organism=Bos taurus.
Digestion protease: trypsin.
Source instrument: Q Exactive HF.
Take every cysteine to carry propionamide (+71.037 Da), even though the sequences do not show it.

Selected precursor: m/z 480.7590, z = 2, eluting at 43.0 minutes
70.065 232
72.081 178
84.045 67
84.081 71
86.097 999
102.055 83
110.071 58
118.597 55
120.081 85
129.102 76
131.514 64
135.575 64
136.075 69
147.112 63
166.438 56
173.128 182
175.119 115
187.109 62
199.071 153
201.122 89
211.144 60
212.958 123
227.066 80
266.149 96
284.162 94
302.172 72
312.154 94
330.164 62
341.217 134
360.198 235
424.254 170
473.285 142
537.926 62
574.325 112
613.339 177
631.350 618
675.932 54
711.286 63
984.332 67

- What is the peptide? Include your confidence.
  - [+42.0106]-SSLGTLGGAR, probability 99%

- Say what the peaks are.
  175.119 y(1)
360.198 y(4)
473.285 y(5)
574.325 y(6)
631.350 y(7)
330.164 b(3)
613.339 y(7)-H2O
199.071 b(2)-H2O
312.154 b(3)-H2O
102.055 a(1)
302.172 a(3)
173.128 internal SL-CO
201.122 internal SL
86.097 Imm-L/I

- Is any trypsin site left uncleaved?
  The peptide contains none.